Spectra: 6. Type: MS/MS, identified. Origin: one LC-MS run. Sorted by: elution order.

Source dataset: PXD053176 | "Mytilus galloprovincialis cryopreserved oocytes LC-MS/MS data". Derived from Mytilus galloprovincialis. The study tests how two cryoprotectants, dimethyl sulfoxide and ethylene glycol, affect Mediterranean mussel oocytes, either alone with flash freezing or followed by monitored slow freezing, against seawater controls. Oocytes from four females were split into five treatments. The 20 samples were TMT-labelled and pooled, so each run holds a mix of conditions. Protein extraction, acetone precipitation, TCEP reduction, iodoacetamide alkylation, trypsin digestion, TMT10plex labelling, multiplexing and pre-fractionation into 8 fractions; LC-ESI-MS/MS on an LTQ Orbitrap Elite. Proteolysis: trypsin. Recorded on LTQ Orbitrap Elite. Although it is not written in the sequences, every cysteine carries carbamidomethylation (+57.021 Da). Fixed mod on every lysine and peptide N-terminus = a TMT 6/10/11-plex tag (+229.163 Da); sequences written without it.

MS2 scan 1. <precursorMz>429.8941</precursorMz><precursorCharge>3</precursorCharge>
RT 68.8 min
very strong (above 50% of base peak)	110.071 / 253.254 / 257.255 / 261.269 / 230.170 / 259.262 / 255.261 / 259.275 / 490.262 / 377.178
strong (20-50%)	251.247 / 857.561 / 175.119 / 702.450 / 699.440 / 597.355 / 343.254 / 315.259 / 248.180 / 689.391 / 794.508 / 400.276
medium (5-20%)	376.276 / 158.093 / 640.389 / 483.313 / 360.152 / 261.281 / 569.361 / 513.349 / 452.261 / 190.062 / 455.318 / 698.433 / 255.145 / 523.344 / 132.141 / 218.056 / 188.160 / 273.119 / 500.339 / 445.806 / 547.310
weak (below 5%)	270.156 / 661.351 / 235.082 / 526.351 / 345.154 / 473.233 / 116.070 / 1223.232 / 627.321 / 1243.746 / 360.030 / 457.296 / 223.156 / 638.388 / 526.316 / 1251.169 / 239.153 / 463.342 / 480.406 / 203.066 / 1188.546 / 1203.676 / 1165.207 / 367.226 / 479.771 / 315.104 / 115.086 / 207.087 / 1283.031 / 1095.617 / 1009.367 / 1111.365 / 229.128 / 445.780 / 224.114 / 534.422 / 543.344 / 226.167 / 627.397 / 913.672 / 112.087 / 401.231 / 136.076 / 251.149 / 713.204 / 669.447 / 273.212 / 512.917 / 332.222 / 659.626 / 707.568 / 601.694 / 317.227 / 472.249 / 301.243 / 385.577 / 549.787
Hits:
1) LGM[Oxidation]NHLSDR	90%
Precursor mass error: +0.0 ppm
Bond coverage: 7 of 8
Marked peaks: immonium H = 110.07, immonium R-17 = 112.09, y1-17 = 158.09, y1 = 175.12, intact tag = 230.17, y2-17 = 273.12, a1 = 315.26, b1 = 343.25, y3-17 = 360.15, y3 = 377.18, b2 = 400.28, y4-18 = 472.25, y4-17 = 473.23, b3-64 = 483.31, y4 = 490.26, b3 = 547.31, b4-64 = 597.36, y5 = 627.32, b4 = 661.35

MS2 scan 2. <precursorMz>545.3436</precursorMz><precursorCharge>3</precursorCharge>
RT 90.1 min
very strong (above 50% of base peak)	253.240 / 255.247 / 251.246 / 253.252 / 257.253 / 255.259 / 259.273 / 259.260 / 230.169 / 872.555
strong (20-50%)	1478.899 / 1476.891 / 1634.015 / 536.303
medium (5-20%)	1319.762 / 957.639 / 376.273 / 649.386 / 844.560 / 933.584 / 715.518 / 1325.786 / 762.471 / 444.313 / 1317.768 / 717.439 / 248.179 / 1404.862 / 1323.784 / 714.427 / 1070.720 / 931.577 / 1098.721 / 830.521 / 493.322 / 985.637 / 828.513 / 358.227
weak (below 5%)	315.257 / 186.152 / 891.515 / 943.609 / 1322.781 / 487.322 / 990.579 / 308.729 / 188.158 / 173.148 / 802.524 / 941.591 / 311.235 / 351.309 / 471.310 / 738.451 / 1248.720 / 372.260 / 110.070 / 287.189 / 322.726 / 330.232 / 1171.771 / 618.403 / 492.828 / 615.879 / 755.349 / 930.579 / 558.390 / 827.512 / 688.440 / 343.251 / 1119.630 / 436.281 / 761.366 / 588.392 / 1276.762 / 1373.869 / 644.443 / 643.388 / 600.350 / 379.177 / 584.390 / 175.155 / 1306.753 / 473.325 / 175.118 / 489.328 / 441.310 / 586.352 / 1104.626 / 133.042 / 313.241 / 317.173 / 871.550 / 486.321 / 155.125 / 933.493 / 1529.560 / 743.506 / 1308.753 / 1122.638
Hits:
1) GKVEIICK	90%
Precursor mass error: -7.1 ppm
Bond coverage: 7 of 7
Marked peaks: immonium C(cam) = 133.04, intact tag = 230.17, b1 = 287.19, b2^2+ = 322.73, b3^2+ = 372.26, y1 = 376.27, b5^2+ = 493.32, y2 = 536.30, b2 = 644.44, y3 = 649.39, a3 = 715.52, b3 = 743.51, y4 = 762.47, a4 = 844.56, b4 = 872.56, y5 = 891.52, a5 = 957.64, b5 = 985.64, y6 = 990.58, a6 = 1070.72, b6 = 1098.72, precursor = 1634.02

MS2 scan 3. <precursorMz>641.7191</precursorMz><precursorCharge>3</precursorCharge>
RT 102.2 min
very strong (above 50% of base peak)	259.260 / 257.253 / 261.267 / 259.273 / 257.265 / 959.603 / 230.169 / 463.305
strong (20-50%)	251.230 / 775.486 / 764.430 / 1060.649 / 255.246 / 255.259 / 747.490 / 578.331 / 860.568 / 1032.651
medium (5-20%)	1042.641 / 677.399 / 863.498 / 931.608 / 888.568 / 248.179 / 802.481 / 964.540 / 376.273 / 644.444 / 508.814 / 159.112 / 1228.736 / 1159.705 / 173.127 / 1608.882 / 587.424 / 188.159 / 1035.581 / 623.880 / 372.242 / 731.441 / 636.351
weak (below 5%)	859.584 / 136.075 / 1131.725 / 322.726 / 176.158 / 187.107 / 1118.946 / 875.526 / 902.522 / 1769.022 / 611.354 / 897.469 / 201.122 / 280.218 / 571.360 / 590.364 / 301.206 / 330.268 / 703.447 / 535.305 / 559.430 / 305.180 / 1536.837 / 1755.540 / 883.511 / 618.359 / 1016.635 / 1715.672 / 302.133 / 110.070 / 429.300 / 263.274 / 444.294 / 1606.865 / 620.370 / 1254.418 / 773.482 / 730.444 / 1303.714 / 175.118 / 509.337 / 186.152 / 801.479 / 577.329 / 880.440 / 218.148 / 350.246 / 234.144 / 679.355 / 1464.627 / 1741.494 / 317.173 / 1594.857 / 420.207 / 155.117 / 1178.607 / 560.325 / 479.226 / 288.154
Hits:
1) KGMLATVSVDSK	99%
Precursor mass error: -6.5 ppm
Bond coverage: 11 of 11
Marked peaks: intact tag = 230.17, internal TVS = 288.15, internal SVD = 302.13, b2^2+ = 322.73, y1 = 376.27, y2 = 463.31, a1 = 559.43, y3-18 = 560.33, b7-18^2+ = 571.36, y3 = 578.33, b1 = 587.42, b8^2+ = 623.88, b2 = 644.44, y4 = 677.40, a3 = 747.49, y5 = 764.43, b3 = 775.49, a4 = 860.57, y6 = 863.50, b4 = 888.57, a5 = 931.61, b5 = 959.60, y7 = 964.54, a6 = 1032.65, y8 = 1035.58, b6-18 = 1042.64, b6 = 1060.65, b8-18 = 1228.74

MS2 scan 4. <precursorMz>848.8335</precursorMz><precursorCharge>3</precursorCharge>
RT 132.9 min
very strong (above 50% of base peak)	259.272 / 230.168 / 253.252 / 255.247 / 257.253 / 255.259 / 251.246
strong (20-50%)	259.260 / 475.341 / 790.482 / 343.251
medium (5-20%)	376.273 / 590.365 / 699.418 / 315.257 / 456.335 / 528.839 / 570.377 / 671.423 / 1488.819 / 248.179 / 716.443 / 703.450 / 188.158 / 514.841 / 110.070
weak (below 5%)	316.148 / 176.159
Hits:
1) LLNEKPMAGQTISIDVK	99%
Precursor mass error: -7.0 ppm
Bond coverage: 10 of 16
Marked peaks: intact tag = 230.17, a1 = 315.26, internal SID = 316.15, b1 = 343.25, y1 = 376.27, b2 = 456.34, y2 = 475.34, b5^2+ = 528.84, b3 = 570.38, y3 = 590.37, a4 = 671.42, b4 = 699.42, y4 = 703.45, y5 = 790.48, y12 = 1488.82

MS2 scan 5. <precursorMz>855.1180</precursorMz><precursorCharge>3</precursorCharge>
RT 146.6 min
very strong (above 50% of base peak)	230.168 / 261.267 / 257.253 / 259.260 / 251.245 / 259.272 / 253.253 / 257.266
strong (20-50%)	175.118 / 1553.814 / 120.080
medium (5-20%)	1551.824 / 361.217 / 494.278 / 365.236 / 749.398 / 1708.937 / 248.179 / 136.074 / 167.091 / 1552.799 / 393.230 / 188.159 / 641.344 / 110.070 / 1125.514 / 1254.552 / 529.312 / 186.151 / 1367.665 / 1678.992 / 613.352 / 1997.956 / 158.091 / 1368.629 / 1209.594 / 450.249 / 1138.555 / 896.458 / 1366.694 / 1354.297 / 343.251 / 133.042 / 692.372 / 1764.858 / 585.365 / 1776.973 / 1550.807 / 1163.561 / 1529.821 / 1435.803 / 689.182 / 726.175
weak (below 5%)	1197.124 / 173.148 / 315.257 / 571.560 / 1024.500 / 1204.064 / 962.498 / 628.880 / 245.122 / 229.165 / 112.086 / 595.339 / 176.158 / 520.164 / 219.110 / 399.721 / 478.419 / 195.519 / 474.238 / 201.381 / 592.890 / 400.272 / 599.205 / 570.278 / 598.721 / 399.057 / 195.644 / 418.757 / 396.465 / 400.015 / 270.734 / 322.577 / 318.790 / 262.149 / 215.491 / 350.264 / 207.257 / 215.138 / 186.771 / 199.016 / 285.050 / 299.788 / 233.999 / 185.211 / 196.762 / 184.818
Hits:
1) YTFPTKLETFCQLDVSR	99%
Precursor mass error: -9.2 ppm
Bond coverage: 6 of 16
Marked peaks: immonium R-17 = 112.09, immonium F = 120.08, immonium C(cam) = 133.04, immonium Y = 136.07, y1-17 = 158.09, y1 = 175.12, intact tag = 230.17, y2-17 = 245.12, y2 = 262.15, y3 = 361.22, a1 = 365.24, b1 = 393.23, b2 = 494.28, a3 = 613.35, b3 = 641.34
Probable co-eluting peptide: LGEYGFQNALIVR [z=2] - b2 = 400.27, b3 = 529.31, b4 = 692.37, b5 = 749.40, b6 = 896.46, b9 = 1209.59, y12 = 1366.69

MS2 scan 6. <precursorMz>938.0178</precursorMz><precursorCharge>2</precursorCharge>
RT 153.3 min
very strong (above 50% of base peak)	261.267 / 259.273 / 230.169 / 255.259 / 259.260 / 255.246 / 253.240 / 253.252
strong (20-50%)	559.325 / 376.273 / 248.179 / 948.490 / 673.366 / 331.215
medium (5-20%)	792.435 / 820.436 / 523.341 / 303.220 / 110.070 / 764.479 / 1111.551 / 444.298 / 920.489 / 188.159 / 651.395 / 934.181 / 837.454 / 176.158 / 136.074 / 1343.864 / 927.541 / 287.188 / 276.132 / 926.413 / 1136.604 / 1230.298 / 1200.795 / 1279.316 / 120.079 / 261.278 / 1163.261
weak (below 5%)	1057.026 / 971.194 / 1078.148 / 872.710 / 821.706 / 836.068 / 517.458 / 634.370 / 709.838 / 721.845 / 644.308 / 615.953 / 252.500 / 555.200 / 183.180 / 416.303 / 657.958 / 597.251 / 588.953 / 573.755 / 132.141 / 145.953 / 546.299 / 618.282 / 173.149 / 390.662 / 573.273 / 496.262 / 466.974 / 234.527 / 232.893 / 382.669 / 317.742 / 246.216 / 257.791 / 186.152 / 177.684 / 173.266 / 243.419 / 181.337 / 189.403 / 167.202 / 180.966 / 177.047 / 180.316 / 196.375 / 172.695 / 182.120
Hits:
1) TLDNFQYLQFK	99%
Precursor mass error: -7.1 ppm
Bond coverage: 10 of 10
Marked peaks: immonium F = 120.08, immonium Y = 136.07, intact tag = 230.17, a1 = 303.22, b1 = 331.22, y1 = 376.27, a2 = 416.30, b2 = 444.30, y2 = 523.34, b3 = 559.33, y3-17 = 634.37, y3 = 651.40, b4 = 673.37, y4 = 764.48, a5 = 792.44, b5 = 820.44, y5 = 927.54, b6 = 948.49, b7 = 1111.55